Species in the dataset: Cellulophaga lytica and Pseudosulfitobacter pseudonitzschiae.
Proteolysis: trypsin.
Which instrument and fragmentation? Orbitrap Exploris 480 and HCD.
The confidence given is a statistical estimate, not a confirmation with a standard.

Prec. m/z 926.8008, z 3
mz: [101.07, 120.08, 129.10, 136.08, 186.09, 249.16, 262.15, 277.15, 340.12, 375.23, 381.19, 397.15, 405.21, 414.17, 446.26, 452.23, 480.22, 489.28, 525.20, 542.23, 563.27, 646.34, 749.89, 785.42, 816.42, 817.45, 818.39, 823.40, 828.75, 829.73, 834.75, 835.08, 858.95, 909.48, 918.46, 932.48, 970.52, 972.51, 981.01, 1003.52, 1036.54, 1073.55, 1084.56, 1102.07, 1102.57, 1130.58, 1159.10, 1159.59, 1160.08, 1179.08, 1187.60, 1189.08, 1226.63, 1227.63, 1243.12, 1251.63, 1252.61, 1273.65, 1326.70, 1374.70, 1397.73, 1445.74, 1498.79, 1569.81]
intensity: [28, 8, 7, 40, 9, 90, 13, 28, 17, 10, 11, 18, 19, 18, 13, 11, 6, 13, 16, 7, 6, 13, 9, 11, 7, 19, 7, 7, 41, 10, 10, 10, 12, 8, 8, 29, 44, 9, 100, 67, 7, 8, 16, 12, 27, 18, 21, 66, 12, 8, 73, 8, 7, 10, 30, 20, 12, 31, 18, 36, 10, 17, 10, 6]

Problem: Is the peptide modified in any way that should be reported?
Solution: None.

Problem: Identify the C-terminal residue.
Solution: Lysine, K.

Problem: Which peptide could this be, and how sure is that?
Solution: YIQGGGGGQPFFATAGGKNPGGIAEALDK - very high, 99%

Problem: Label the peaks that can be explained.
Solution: y3 (375.23), y4 (446.26), y6 (646.34), y10 (970.52), y11 (1084.56), y14 (1326.70), y15 (1397.73), y16 (1498.79), y16²⁺ (749.89), y17 (1569.81), y17²⁺ (785.42), y18²⁺ (858.95), y19²⁺ (932.48), y20²⁺ (981.01), y22²⁺ (1073.55), y23²⁺ (1102.07), y24²⁺ (1130.58), y25²⁺ (1159.10), y26²⁺ (1187.60), y27²⁺ (1251.63), y27³⁺ (834.75), b2 (277.15), b3 (405.21), b9 (818.39), y1-H2O (129.10), y20-NH3²⁺ (972.51), y21-NH3²⁺ (1036.54), y26-NH3²⁺ (1179.08), y27-NH3²⁺ (1243.12), a2 (249.16), internal-QG (186.09), immonium Q (101.07), immonium F (120.08), immonium Y (136.08), y23²⁺+i (1102.57)
Likely interfering peptide: GFGFATNGVADSQINISR, charge 2, m/z 927.46; its peaks: y2 (262.15), b5 (480.22), y4 (489.28), y7 (817.45), y9 (1003.52), y12 (1273.65), y13 (1374.70), y14 (1445.74)